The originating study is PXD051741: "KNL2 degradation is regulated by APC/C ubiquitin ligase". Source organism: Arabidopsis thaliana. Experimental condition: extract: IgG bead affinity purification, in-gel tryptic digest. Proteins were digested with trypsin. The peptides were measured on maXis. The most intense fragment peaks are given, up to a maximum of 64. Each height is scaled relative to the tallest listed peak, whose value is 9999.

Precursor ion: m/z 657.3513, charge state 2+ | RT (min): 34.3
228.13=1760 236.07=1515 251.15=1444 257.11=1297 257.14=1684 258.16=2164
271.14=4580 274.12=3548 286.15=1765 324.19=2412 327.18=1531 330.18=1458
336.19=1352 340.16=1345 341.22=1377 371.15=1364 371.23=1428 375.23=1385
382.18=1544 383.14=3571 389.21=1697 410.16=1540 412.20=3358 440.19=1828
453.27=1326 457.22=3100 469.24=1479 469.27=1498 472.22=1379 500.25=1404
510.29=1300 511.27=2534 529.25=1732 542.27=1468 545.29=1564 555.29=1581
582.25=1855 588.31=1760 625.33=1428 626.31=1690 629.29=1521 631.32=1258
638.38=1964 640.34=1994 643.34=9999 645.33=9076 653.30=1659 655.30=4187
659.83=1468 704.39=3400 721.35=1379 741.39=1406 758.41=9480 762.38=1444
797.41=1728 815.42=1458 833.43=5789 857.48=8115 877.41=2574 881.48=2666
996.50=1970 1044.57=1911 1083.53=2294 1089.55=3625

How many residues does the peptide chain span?
The peptide is 13 residues long.

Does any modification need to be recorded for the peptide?
None to report.

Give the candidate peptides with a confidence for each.
GNVWVIGAQNAGK [99%]

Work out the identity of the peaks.
389.21 (y4) | 588.31 (y6 +AQ) | 645.33 (y7 +G) | 758.41 (y8 +I) | 857.48 (y9 +V) | 271.14 (b3 +GNV) | 457.22 (b4 +W) | 500.25 (y5-NH3) | 741.39 (y8-NH3) | 440.19 (b4-NH3) | 341.22 (VIGA internal)
Probable co-eluting peptide: LNSYESLELSR, charge 2, m/z 655.83; its peaks: 704.39 (y6) | 833.43 (y7) | 996.50 (y8) | 1083.53 (y9)